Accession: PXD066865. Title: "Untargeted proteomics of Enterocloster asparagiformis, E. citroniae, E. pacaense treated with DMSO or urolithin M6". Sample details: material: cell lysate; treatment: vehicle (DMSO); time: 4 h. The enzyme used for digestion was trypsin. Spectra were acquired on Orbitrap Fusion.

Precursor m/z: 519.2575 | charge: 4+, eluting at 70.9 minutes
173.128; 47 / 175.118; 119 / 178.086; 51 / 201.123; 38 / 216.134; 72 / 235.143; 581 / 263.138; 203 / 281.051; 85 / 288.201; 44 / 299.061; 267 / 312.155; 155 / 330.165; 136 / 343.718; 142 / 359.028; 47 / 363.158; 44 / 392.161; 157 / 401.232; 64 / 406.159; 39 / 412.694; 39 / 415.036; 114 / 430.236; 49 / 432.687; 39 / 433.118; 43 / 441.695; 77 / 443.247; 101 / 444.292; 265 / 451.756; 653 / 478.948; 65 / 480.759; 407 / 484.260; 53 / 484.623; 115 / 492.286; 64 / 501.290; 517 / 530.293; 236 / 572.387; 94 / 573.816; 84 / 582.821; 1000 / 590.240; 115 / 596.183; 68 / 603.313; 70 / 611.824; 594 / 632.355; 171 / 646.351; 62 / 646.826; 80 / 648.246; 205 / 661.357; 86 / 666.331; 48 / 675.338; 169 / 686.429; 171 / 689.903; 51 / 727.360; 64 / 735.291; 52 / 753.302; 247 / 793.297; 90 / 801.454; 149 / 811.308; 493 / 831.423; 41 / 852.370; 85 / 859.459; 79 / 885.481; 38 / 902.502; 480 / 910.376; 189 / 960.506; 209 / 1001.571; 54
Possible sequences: {"SK[+58.0055]DGSDYVYVTDNKGVIR": "45%"}
Measured neutral mass: 2073.001 Da
Marked peaks: {"173.128": "int. VT-CO", "175.118": "y_1", "201.123": "int. VT", "235.143": "int. YV-CO", "263.138": "int. YV", "288.201": "y_2", "343.718": "y_6++", "401.232": "y_7++", "406.159": "b_7++", "444.292": "y_4", "451.756": "y_8++", "492.286": "y_9-H2O++", "501.290": "y_9++", "572.387": "y_5", "573.816": "y_10-H2O++", "582.821": "y_10++", "632.355": "y_11++", "648.246": "b_6", "686.429": "y_6", "793.297": "b_7-H2O", "801.454": "y_7", "811.308": "b_7", "885.481": "y_8-NH3", "902.502": "y_8", "910.376": "b_8", "1001.571": "y_9"}